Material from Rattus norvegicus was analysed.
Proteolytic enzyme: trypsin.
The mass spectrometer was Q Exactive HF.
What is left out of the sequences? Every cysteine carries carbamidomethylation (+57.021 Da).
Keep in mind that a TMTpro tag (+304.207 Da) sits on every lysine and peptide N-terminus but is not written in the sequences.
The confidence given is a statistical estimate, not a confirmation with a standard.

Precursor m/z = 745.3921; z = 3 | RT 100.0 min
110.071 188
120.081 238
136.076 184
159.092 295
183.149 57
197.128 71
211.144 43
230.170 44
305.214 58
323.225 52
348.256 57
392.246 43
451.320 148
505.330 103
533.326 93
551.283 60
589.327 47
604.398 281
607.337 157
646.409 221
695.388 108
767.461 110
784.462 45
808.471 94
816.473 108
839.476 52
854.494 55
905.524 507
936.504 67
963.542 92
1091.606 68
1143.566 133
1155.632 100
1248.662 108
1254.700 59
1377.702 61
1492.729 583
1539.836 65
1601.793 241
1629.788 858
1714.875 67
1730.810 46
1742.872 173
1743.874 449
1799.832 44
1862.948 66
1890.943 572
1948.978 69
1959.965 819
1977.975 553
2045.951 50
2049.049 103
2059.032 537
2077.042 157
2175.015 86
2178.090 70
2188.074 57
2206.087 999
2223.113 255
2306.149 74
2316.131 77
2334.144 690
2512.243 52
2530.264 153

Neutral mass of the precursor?
It is 2233.154 Da, since (m/z − 1.00728) × 3 gives that value.

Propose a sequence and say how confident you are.
* SIVYSCEWPLYLRPF (confidence 0.99)

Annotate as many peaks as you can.
y5 at 695.388, y6 at 808.471, y7 at 905.524, y8 at 1091.606, b1 at 392.246, b2 at 505.330, b3 at 604.398, b4 at 767.461, b5 at 854.494, b7 at 1143.566, imm. F at 120.081, imm. Y at 136.076, imm. W at 159.092, cleaved tag at 305.214